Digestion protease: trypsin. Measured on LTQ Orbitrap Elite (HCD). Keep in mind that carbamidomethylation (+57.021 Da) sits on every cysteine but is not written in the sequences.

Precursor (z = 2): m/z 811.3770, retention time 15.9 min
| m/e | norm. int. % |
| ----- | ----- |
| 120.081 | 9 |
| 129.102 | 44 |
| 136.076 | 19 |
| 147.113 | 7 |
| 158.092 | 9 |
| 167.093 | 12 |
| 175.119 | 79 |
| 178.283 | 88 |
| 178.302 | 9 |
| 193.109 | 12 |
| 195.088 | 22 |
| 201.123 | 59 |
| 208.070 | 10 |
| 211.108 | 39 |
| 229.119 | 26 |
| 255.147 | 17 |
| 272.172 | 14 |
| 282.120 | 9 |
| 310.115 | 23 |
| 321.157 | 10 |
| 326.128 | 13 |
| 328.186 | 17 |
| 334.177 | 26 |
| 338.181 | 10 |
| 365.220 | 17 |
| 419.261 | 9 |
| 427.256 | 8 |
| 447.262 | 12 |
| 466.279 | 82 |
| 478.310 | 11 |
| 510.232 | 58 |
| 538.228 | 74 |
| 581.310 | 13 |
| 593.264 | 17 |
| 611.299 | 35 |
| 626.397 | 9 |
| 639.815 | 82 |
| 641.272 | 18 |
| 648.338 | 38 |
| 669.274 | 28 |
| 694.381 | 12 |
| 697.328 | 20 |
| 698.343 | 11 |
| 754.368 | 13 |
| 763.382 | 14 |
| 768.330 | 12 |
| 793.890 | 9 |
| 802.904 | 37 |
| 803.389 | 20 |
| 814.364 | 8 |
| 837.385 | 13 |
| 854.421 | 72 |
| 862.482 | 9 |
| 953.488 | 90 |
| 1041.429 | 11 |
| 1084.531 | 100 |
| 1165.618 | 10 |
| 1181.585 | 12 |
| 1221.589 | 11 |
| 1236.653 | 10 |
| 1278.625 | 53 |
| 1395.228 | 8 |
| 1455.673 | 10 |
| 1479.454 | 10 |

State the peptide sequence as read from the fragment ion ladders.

The precursor m/z of 811.3770 at charge 2+ translates to a neutral mass of 1620.739 Da.

Take water plus a proton (19.018) as the start and read the y series from the C-terminus:
y1 175.119: +156.101 = R
y2 338.181: +163.062 = Y
y3 466.279: +128.098 = K
y4 581.310: +115.031 = D
y5 694.381: +113.071 = L/I
y6 854.421: +160.040 = C(+57.02)
y7 953.488: +99.067 = V
y8 1084.531: +131.043 = M
y9 1221.589: +137.058 = H
y10 1278.625: +57.036 = G
Subtract the last y ion from the whole peptide (MH+): 343.12 = an unread stretch

Reading the b ions from the N-terminus, with a proton (1.007) as the start:
b2 229.119: +228.112 = possibly D + L/I, or E + V, or M + P
b ion 538.228: +309.109 = an unread stretch
b ion 669.274: +131.046 = M
b ion 768.330: +99.056 = V
b ion 1041.429: +273.099 = possibly C(+57.02) + L/I, or S + W

Between the cleavages of b 229.119 and y 1278.625, by the precursor mass: 115.01 = D

Together the steps give [gap 228.112]DGHMVCLDKYR, with each open stretch written as its mass. Mass does not tell L from I, so L stands for either.

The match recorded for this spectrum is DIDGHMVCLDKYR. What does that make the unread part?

- DI: calculated 228.111, observed 228.112
Calculated mass 1620.739 Da; observed 1620.739 Da.

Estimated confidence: firm
Interpreted peaks:
136.076 → imm(Y)
158.092 → y(1)-NH3
167.093 → internal GH-CO
175.119 → y(1)
195.088 → internal GH
201.123 → a(2)
211.108 → b(2)-H2O
229.119 → b(2)
310.115 → internal DGH
321.157 → y(2)-NH3
326.128 → b(6)-H2O²⁺
338.181 → y(2)
466.279 → y(3)
510.232 → a(5)
538.228 → b(5)
581.310 → y(4)
611.299 → y(9)²⁺
639.815 → y(10)²⁺
641.272 → a(6)
669.274 → b(6)
694.381 → y(5)
697.328 → y(11)²⁺
768.330 → b(7)
837.385 → y(6)-NH3
854.421 → y(6)
953.488 → y(7)
1041.429 → b(9)
1084.531 → y(8)
1221.589 → y(9)
1278.625 → y(10)